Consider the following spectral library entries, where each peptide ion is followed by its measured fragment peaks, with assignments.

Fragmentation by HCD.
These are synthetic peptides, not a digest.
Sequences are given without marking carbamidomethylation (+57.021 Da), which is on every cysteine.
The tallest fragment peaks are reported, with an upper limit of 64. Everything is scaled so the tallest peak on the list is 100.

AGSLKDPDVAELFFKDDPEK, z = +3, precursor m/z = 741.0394
120.081 10 F immonium
129.102 17 y1-H2O
130.086 5 y1-NH3
147.113 13 y1
185.164 5
216.098 4 b3
219.150 4
227.103 5 int(PE)
301.188 6 a4
311.169 7 b4-H2O
329.182 5 b4
373.208 88 y3
442.231 9 b9^2
477.750 10 b10^2
488.236 9 y4
505.244 10
506.234 4
507.292 5
513.248 8 y8^2
542.269 21 b11^2
569.796 12 y9^2
570.291 8
572.304 21 b6
598.814 7 b12^2
603.262 7 y5
634.312 6 y10^2
653.295 4
670.343 4
698.357 8 y18^3
708.917 6
709.424 7
717.361 5 y19^3
719.368 6 y12^2
719.859 5
723.404 6
731.358 11 y6
731.876 5
732.895 4
735.036 22 prec-H2O^3
767.393 4
784.385 14 b8
825.406 25 y14^2
866.938 5
867.442 14 b16^2
868.433 7
878.427 23 y7
882.921 19 y15^2
883.433 31
884.449 9
902.958 5
924.955 100 b17^2
938.472 5
946.971 12 y16^2
954.492 10 b10
974.540 7
988.505 10
1005.002 8
1025.496 28 y8
1038.001 13 b19^2
1083.534 20 b11
1138.578 8 y9
1196.619 9 b12
1267.620 4 y10
1277.587 6
Probability: 99%

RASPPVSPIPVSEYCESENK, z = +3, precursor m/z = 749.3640
129.102 14 y1-H2O
130.086 3 y1-NH3
136.076 7 Y immonium
147.113 6 y1
169.134 58 int(PV-CO)
183.149 22 int(PI-CO)
185.092 5 int(SP)
192.622 11
197.129 23 int(PV)
199.072 3 int(SE-H2O)
206.619 6 b4^2
211.144 4 int(PI)
217.082 8 int(SE)
226.118 5
244.129 6 y2-NH3
255.145 17 b5^2
261.156 14 y2
266.151 7 int(PVS-H2O)
275.658 6
284.161 13 int(PVS)
289.653 4
290.080 8 int(CE)
315.177 12 b3
324.103 5 int(YC)
325.193 14
339.190 29 b7-H2O^2
348.195 9 b7^2
362.135 4 int(SEY-H2O)
372.193 4
373.721 6
377.111 4 int(CES)
380.146 6 int(SEY)
382.721 4
387.717 13 b8-H2O^2
395.190 6
396.722 19 b8^2
412.230 7 b4
413.202 10 int(PVSE)
453.144 5 int(EYC)
477.231 19 y4
540.173 4 int(SEYC)
548.267 4
576.265 5 int(PVSEY)
580.357 17 a6
606.273 11 y5
608.352 27 b6
665.380 4
667.389 15 a7
669.218 5
671.286 6 y11^2
677.374 90 b7-H2O
695.384 73 b7
766.305 18 y6
792.438 6 b8
860.496 7
865.334 4
877.526 100 a9
905.522 58 b9
929.368 18 y7
1058.406 5 y8
1145.440 33 y9
1244.515 8 y10
1324.545 4 y11-NH3
1341.566 28 y11
Probability: 99%

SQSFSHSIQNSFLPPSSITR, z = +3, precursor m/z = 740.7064
101.070 3 Q immonium
120.081 15 F immonium
129.102 11
132.101 4
136.076 6
147.112 5
157.133 3
169.133 4
171.112 5
175.119 5 y1
197.129 6
199.107 4
201.123 5 int(SI)
216.098 8 b2
228.134 3
244.094 5
247.128 4
330.687 6 y6^2
359.119 3
379.214 39 y7^2
447.220 4
501.738 3 b9^2
529.215 3
558.759 3 b10^2
560.299 3
584.755 5
593.268 9 b11-H2O^2
602.273 7 b11^2
620.282 3
635.282 4
653.301 4
660.368 21 y6
674.299 3 b6
691.316 4
716.812 5
722.370 3
731.859 4
746.384 3
757.421 100 y7
759.855 3
809.367 4
854.374 6
856.394 5 b8-H2O
870.505 16 y8
874.409 6 b8
893.447 3
969.408 6
970.437 4
988.478 3
1002.457 8 b9
1017.583 5 y9
1022.488 3
1043.457 3
1116.505 3 b10
1185.525 7 b11-H2O
1203.549 3 b11
1281.607 4
1282.586 3
1283.568 5
1332.598 4 b12-H2O
1350.567 5
1351.616 3
1382.663 4
1463.693 4 b13
Probability: 99%

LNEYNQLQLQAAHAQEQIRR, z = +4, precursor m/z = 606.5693
136.076 15 Y immonium
183.113 13
200.140 8 a2
211.108 15 b2-NH3
217.082 7
226.083 8 int(NE-H2O)
228.134 52 b2
242.150 10 int(QL)
243.109 13 int(NQ)
244.092 12 int(NE)
265.118 8
340.150 8 b3-NH3
357.177 27 b3
406.172 8 int(YNQ)
474.265 12 y12^3
475.219 21
510.945 9
511.276 20
516.951 12 y13^3
519.285 13 y8^2
554.646 23 y14^3
554.802 19 y9^2
554.979 26 y14^3 iso1
578.301 8 y19^4
578.550 9 y19^4 iso1
589.307 7
590.321 41 y10^2
591.657 28
597.334 17 y15^3
597.812 16
598.063 8
598.310 26
598.558 10
602.314 29 prec-NH3^4
602.564 29 prec-NH3^4 iso1
603.058 10
623.667 10
623.999 14
629.668 16
635.348 47 y16^3
645.833 7 y11-NH3^2
654.350 61 y11^2
668.867 7
684.022 13
689.701 39 y17^3
710.892 91 y12^2
714.937 12
721.032 10
726.712 31
732.715 33 y18^3
745.313 9 b6-NH3
759.385 9
762.340 15 b6
765.061 10
766.408 21 y13-NH3^2
770.729 25 y19^3
774.391 8
774.920 100 y13^2
820.427 7
831.465 64 y14^2
858.437 9
895.493 22 y15^2
952.516 24 y16^2
1034.053 8 y17^2
Probability: 99%

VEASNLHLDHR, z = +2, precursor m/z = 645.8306
102.055 2 E immonium
110.071 8 H immonium
157.109 2 y1-H2O
159.076 1 int(AS)
175.119 20 y1
183.113 1
201.123 21 a2
202.083 3 int(SN)
229.118 25 b2
251.150 3 int(LH)
252.147 3
270.108 1
273.118 3 int(ASN)
277.141 2
281.113 2
294.167 6 y2-H2O
295.149 3 y2-NH3
300.154 6 b3
312.178 100 y2
339.176 5 y5^2
348.166 3
365.194 1 int(NLH)
366.178 8 int(HLD)
369.177 1 b4-H2O
384.150 2
395.720 2 y6^2
402.163 2 int(EASN)
410.182 1 y3-NH3
427.205 6 y3
452.225 2 int(SNLH)
479.259 2 int(LHLD)
483.220 1 b5-H2O
487.249 2 y8-H2O^2
495.268 2
496.257 4 y8^2
515.244 2
523.263 4 y4-NH3
531.775 5 y9^2
540.288 10 y4
569.295 1
587.290 3 y10-H2O^2
596.304 3
614.318 2 b6
617.308 2
636.352 1
652.309 1
659.336 1 y5-H2O
660.323 2 y5-NH3
677.347 25 y5
680.331 3
687.337 2
706.356 2
723.380 2 a7
751.372 7 b7
790.434 8 y6
862.399 1
904.475 6 y7
974.483 1 y8-NH3
979.476 4 b9
991.508 9 y8
1044.533 1 y9-H2O
1045.513 2 y9-NH3
1062.544 12 y9
1191.586 2 y10
Probability: 99%